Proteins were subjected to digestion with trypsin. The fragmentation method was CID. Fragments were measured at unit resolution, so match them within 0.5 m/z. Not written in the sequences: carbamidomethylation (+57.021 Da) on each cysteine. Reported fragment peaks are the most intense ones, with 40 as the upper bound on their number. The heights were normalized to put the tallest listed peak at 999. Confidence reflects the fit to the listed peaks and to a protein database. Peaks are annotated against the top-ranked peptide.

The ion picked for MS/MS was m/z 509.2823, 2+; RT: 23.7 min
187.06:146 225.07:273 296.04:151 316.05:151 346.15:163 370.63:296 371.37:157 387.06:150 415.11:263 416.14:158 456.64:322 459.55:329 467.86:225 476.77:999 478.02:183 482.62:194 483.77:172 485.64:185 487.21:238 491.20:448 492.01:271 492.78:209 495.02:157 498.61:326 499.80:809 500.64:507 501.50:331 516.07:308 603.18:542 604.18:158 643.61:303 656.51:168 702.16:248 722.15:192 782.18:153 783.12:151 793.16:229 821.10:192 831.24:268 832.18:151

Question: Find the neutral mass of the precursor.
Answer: 1016.550 Da [(m/z − 1.00728) × 2].

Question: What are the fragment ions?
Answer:
499.80	p-H2O(2+)
603.18	y6
459.55	y9(2+)
516.07	y5
831.24	y8
415.11	b4
702.16	y7
346.15	y3
604.18	y6+i
782.18	b8-H2O
832.18	y8+i
316.05	b3
387.06	a4
187.06	b2

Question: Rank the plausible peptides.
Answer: VSEVSGIQAK (confident, 99%)